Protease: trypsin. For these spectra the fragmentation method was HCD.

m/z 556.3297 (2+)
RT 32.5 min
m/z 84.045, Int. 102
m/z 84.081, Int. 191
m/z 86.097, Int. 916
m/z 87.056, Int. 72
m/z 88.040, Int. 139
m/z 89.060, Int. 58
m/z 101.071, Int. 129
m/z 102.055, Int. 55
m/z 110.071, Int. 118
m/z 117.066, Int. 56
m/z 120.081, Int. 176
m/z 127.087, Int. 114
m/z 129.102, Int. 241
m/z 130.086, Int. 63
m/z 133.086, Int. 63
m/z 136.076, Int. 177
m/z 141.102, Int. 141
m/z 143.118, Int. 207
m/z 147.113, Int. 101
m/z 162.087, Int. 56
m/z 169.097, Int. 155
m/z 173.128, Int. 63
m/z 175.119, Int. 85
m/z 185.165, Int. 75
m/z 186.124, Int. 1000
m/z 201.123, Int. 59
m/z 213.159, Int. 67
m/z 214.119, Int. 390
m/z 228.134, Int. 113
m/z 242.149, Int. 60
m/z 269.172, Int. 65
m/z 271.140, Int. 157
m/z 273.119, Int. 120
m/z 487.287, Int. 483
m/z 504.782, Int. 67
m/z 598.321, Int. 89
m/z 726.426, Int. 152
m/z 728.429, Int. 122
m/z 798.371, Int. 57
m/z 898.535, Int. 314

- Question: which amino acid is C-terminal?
  K, that is, lysine.

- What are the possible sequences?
  NVGLIQPGSVK
How sure: 98%

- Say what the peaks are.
  * 84.045 = immonium Q-NH3
* 84.081 = immonium K-NH3
* 86.097 = immonium L/I
* 87.056 = a1+
* 101.071 = immonium Q
* 129.102 = y1-H2O+
* 130.086 = y1-NH3+
* 147.113 = y1+
* 186.124 = a2+
* 214.119 = b2+
* 242.149 = internal-IQ
* 271.140 = b3+
* 487.287 = y5+
* 598.321 = y6-NH3+
* 728.429 = y7+
* 898.535 = y9+

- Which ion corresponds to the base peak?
  The signal at m/z 186.124 corresponds to a2+, namely the first 2 residues (NV), charge 1+, minus CO.

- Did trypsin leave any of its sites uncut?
  None.

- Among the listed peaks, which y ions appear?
  y1, y5, y7 and y9.

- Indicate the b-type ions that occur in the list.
  b2 and b3.